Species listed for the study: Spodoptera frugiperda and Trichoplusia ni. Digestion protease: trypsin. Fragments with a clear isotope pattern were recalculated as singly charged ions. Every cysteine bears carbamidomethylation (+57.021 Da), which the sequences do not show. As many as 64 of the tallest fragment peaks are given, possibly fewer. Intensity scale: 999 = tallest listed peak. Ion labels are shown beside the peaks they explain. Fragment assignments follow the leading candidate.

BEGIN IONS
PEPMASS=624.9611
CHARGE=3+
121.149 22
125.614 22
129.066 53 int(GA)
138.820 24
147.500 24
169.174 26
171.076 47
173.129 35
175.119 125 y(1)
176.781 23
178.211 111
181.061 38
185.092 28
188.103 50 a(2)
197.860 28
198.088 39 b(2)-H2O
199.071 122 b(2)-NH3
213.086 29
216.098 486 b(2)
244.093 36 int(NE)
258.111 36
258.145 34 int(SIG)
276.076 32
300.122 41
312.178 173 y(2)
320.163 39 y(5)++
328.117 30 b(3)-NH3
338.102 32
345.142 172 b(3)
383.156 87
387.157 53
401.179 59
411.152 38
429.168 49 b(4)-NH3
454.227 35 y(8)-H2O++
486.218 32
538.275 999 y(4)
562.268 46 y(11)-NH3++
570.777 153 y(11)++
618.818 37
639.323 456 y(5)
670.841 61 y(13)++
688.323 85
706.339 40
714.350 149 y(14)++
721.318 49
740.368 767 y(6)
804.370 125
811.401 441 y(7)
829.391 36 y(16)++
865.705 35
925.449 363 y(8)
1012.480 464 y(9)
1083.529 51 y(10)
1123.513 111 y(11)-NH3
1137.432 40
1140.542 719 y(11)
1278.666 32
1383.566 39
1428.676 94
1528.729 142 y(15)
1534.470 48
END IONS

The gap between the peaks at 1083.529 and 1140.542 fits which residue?
The residue mass of glycine (G) is 57.021, which matches the gap of 57.013.

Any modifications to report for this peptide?
None.

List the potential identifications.
TNETSSIGASNATTPEHR (prob. 0.99)